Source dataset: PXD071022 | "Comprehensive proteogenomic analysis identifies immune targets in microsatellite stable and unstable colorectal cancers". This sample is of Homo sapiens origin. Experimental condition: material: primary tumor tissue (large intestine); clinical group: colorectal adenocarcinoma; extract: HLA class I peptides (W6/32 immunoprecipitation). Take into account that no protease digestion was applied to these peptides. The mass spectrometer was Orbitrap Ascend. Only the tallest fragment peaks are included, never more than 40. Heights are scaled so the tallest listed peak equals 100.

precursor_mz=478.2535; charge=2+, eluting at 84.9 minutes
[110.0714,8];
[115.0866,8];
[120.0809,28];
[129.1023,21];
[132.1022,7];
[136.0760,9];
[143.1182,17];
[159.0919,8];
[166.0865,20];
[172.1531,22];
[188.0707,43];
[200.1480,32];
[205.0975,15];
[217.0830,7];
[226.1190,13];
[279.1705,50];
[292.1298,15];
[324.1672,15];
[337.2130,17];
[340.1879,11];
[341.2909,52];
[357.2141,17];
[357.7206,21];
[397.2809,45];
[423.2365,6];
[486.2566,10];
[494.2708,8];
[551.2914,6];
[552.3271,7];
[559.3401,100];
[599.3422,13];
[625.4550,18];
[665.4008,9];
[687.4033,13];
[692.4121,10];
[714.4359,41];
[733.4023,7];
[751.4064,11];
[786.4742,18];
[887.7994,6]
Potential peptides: {"SVHVAGLSW": "90%"}
PTMs: none
Precursor error: +0.1 ppm
Share of listed intensity explained: 13%
Bonds covered: 6 of 8
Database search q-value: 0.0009
Protein match: AKT-interacting protein (AKTIP, Q9H8T0)
Species: Homo sapiens
Observed mass: 954.492 Da
Residues the ladder does not order: S1-H3
Ion assignments: y1 (205.0975); y2 (292.1298); b3 (324.1672); b4 (423.2365); b5 (494.2708); b6 (551.2914); b8 (751.4064); b8-H2O (733.4023); immonium H (110.0714); immonium W (159.0919)